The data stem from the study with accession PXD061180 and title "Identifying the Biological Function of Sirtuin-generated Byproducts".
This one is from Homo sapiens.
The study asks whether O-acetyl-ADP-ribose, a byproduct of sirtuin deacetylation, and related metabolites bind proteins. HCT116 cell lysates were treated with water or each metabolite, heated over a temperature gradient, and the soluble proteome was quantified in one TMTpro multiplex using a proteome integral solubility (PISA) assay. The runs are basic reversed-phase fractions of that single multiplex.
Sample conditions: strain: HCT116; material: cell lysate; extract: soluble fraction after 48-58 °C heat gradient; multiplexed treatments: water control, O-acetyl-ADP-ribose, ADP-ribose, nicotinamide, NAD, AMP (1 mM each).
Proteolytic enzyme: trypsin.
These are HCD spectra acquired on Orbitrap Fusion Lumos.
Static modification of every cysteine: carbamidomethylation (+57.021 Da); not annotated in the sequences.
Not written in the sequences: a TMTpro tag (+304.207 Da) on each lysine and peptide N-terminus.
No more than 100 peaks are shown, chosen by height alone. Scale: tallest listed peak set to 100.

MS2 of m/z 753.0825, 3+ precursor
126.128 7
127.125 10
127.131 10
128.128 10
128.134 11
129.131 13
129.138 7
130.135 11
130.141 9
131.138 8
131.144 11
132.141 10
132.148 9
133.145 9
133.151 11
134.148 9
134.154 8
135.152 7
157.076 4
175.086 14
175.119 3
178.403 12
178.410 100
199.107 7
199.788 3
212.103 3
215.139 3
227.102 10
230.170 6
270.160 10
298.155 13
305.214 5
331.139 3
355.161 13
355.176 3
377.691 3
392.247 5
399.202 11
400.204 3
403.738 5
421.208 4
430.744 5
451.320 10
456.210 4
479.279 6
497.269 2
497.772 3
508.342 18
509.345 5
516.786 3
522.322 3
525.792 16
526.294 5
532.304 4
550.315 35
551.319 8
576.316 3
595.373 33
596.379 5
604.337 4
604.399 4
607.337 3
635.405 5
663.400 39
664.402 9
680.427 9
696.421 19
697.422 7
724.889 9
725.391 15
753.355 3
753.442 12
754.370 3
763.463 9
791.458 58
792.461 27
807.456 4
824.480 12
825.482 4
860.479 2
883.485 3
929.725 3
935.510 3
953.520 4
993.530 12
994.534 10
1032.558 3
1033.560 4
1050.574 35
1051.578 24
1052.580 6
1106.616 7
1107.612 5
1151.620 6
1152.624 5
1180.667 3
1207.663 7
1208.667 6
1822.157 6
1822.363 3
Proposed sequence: SSALQW[Oxidation]LTPEQTSGK
Estimated confidence: 0.90
Formula: C87[13C]14H163N21[15N]4O32 | Theoretical neutral mass: 2256.2247 Da | Precursor error: +0.4 ppm | Intensity explained: 74% | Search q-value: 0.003 | Protein: Leukotriene A-4 hydrolase (LTA4H, P09960) | Position in protein: 113-127 | Observed mass: 2256.226 Da | Stretches of unproven order: none
Peak assignments:
791.458 b5
663.400 b4
1050.574 y7
550.315 b3
595.373 y3
792.461 b5 13C
1051.578 y7 13C
696.421 y4
508.342 y2
525.792 y7++
725.391 y10-H2O++ 13C
355.161 internal-PEQ
129.131 reporter
993.530 b6
824.480 y5
133.151 reporter
128.134 reporter
131.144 reporter
130.135 reporter
127.131 reporter
227.102 internal-PE
451.320 y1
128.128 reporter
994.534 b6 13C
127.125 reporter
132.141 reporter
763.463 a5
664.402 b4 13C
133.145 reporter
134.148 reporter
724.889 y10-H2O++
130.141 reporter
132.148 reporter
134.154 reporter
131.138 reporter
551.319 b3 13C
199.107 internal-TP
135.152 reporter
129.138 reporter
1106.616 b7
126.128 reporter
1207.663 b8
697.422 y4 13C
1208.667 b8 13C
1151.620 y8
479.279 b2
1052.580 y7 13C2
526.294 y7++ 13C
1152.624 y8 13C
509.345 y2 13C
1107.612 b7 13C
392.247 b1
635.405 a4
403.738 y5-H2O++
596.379 y3 13C
305.214 tag ion
953.520 y6
456.210 internal-TPEQ
532.304 b3-H2O
825.482 y5 13C
1033.560 y7-H2O 13C
807.456 y5-NH3
576.316 y8++
215.139 internal-LT
522.322 a3
331.139 internal-QW[Oxidation]
1032.558 y7-H2O
935.510 y6-H2O
516.786 y7-H2O++